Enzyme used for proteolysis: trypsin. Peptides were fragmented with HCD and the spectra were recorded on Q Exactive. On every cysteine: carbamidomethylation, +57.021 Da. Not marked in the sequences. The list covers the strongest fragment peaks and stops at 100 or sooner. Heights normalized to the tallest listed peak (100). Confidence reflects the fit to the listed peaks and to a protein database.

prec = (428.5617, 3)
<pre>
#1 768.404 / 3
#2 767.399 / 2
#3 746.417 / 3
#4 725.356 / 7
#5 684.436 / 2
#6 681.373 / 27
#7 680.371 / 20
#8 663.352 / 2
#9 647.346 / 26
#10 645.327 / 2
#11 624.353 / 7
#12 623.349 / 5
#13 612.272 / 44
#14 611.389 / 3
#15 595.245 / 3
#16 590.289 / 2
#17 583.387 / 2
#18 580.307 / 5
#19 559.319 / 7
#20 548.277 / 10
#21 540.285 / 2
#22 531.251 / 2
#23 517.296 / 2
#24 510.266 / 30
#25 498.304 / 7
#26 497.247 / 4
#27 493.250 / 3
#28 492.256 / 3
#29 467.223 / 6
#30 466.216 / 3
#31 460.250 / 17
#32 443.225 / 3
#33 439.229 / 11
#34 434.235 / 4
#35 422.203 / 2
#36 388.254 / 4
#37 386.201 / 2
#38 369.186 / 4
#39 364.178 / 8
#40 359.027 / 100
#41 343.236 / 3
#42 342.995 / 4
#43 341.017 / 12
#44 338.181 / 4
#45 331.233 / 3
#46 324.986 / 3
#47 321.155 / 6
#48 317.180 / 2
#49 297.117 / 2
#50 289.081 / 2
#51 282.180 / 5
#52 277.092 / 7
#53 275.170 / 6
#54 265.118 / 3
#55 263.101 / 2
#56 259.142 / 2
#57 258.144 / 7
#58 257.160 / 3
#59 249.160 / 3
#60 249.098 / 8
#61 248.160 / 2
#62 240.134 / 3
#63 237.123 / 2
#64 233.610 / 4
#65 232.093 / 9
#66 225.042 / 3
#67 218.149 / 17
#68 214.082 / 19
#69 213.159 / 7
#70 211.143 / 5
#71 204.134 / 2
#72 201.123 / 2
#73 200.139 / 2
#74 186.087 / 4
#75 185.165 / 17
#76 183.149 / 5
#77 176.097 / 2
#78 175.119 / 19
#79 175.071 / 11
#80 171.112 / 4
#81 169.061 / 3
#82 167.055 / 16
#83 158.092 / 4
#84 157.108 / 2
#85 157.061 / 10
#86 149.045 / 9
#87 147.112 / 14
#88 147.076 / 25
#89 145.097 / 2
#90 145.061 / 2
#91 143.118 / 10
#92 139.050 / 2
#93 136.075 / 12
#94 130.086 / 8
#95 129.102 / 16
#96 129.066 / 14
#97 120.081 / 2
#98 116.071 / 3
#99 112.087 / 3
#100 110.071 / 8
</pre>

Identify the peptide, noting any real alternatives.
1) RPDAGDIVGQQK - 99%

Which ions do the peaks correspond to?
{"112.087": "imm R-NH3", "129.102": "y1-H2O", "130.086": "y1-NH3", "147.112": "y1", "257.160": "y2-H2O", "258.144": "y2-NH3", "275.170": "y2", "369.186": "b3", "386.201": "y3-NH3", "443.225": "y4-NH3", "460.250": "y4", "497.247": "b5", "559.319": "y5", "595.245": "b6-NH3", "612.272": "b6", "725.356": "b7"}

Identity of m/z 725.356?
Peak m/z 725.356 -> b7: the first 7 residues (RPDAGDI), charge 1+.

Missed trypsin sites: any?
No, none.

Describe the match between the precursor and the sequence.
Using the theoretical m/z of 428.5616, one obtains an error of +0.2 ppm.